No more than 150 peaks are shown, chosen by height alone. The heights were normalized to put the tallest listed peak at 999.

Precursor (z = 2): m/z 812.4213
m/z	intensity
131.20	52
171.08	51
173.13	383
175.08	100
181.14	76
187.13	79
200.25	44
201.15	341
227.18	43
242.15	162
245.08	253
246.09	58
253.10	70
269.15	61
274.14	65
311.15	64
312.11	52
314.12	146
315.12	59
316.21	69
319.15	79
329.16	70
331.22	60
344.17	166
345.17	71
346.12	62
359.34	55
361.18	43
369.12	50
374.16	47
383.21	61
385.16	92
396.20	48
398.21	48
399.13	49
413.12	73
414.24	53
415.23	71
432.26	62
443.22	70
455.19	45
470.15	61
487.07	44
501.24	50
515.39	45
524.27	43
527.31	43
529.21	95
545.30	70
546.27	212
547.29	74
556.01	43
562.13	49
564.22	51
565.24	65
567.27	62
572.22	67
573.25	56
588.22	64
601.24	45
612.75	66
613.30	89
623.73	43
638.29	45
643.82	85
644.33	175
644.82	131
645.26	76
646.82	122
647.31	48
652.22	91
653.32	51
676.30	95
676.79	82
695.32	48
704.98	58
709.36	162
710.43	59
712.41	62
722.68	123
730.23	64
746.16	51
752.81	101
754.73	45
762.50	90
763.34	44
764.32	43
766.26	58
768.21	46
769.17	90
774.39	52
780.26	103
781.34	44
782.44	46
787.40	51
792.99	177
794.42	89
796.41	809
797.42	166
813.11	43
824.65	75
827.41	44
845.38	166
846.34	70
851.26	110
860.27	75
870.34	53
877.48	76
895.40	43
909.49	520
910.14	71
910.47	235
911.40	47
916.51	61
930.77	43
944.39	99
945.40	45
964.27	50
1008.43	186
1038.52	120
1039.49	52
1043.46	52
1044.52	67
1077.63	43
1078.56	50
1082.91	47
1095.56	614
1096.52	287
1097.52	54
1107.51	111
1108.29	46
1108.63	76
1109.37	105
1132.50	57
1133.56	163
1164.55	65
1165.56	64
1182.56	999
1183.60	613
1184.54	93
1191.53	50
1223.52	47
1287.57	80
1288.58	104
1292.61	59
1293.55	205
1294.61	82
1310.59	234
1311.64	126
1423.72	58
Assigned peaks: 175.08 y_1, 319.15 y_3, 432.26 y_4, 546.27 y_5, 709.36 y_6, 796.41 y_7, 909.49 y_8, 1038.52 y_9, 1095.56 y_10, 1182.56 y_11, 1310.59 y_12, 1423.72 y_13, 769.17 y_14++, 201.15 b_2, 314.12 b_3, 529.21 b_5, 245.08 y_2-NH3, 415.23 y_4-NH3, 1077.63 y_10-H2O, 1292.61 y_12-H2O, 1293.55 y_12-NH3, 646.82 y_12-H2O++, 1287.57 b_12-H2O, 1288.58 b_12-NH3, 173.13 a_2, 501.24 a_5, 547.29 y_5 13C, 710.43 y_6 13C, 797.42 y_7 13C, 1039.49 y_9 13C, 1096.52 y_10 13C, 1183.60 y_11 13C, 1294.61 y_12-NH3 13C, 1311.64 y_12 13C
Interpretation: SLLQSGEISYNLGSR, firm
Error: +1.0 ppm
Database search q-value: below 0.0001
Protein's organism: Trichodesmium erythraeum
Neutral mass: 1622.828 Da
Order not shown by the fragments: G13-S14

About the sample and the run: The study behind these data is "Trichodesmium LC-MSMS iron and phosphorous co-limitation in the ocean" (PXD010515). This one is from Trichodesmium erythraeum IMS101. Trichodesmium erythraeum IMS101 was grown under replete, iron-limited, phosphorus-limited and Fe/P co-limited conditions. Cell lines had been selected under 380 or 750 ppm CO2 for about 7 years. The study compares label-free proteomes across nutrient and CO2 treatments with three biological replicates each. Protease for the digest: trypsin. The instrument used was Orbitrap Fusion. Fragment masses are of low resolution, good to about 0.5 m/z.